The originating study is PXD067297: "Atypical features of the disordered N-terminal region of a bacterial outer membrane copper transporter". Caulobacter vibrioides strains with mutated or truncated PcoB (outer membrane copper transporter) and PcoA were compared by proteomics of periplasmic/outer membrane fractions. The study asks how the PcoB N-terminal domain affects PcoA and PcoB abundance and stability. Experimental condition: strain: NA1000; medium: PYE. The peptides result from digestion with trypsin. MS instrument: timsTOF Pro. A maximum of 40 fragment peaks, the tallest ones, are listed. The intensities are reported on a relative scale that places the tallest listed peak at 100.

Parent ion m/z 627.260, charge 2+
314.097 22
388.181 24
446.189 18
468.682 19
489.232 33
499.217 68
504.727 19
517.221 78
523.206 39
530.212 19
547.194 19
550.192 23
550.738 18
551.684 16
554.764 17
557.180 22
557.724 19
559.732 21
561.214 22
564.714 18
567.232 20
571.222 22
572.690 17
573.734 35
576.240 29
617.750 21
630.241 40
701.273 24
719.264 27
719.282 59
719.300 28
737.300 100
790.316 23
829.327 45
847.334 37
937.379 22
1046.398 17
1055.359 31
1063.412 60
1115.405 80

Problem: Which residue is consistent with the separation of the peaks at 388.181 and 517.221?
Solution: The residue matching the gap of 129.040 is glutamine (Q) with deamidation, residue mass 129.043.

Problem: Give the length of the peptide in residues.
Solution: It contains 14 residues.

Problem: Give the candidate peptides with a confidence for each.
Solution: ASSAAQ[+0.9840]SDAGDTTA
Match confidence: 98%
Could also be: nothing close

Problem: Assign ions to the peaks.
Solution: 737.300: y8+ | 517.221: b6+ | 499.217: b6-H2O+ | 1063.412: b12+ | 719.282: b8+ | 829.327: b10-H2O+ | 847.334: b10+ | 701.273: b8-H2O+ | 388.181: b5+ | 790.316: b9+ | 937.379: y10+ | 446.189: y5-H2O+ | 1046.398: b12-NH3+

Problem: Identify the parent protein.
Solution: Large ribosomal subunit protein bL25 (rplY, B8GZU9), residues 184 to 197.